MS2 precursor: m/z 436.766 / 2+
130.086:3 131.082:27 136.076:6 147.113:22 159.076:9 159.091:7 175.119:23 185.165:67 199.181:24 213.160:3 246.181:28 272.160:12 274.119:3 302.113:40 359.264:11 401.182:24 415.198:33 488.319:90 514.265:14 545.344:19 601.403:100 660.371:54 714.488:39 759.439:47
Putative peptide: IVDWLVK 0.85
Modified residues: none
Molecular formula: C43H69N9O10
Monoisotopic mass: 871.5167 Da
Measured neutral mass: 871.517 Da
Fragment assignments:
y1-NH3: 130.086
y1: 147.113
Imm-W: 159.091
a2: 185.165
b2: 213.160
y2: 246.181
y3: 359.264
int VDW: 401.182
int DWL: 415.198
b4: 514.265
y4: 545.344
y5: 660.371
y6: 759.439

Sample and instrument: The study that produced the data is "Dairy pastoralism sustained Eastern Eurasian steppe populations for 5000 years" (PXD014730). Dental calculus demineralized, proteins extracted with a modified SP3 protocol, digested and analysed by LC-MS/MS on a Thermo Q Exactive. Sample conditions: organism: Homo sapiens (ancient); material: dental calculus; extract: demineralized, SP3 protein extraction. Protease used: trypsin. Spectra from Q Exactive.